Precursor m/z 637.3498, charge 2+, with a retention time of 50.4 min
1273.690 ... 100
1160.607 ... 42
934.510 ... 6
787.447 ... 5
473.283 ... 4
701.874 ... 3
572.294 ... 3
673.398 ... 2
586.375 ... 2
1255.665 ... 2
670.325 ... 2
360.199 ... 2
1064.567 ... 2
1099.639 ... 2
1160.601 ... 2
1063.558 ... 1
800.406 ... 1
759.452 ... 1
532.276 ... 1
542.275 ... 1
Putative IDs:
#1 IPEFNSIIGQR, 99%
Monoisotopic mass: 1272.6826 Da | Error: +1.9 ppm | Intensity explained: 92% | Bonds covered: 7 of 10 | From protein: Meprin A subunit (MEP1A, F1MSW0) | Location: 232-242 | Protein's organism: Bos taurus | Neutral mass: 1272.685 Da | Residues the ladder does not order: S6-I7, G9-R11
Labelled peaks: y3 at 360.199, y4 at 473.283, y9++ at 532.276, y10-NH3++ at 572.294, b6-H2O at 670.325, y6 at 673.398, y7 at 787.447, y8 at 934.510, y9 at 1063.558, y9 M+1 at 1064.567, y10 at 1160.607, p at 1273.690

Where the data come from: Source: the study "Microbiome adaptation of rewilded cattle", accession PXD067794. The biological material was derived from Bos taurus. The sample: material: feces; setting: rewilded free-ranging herd, forest and coastal foraging; extract: microbial cell protein, in-gel tryptic digest. Proteolysis: trypsin. The data come from timsTOF Pro.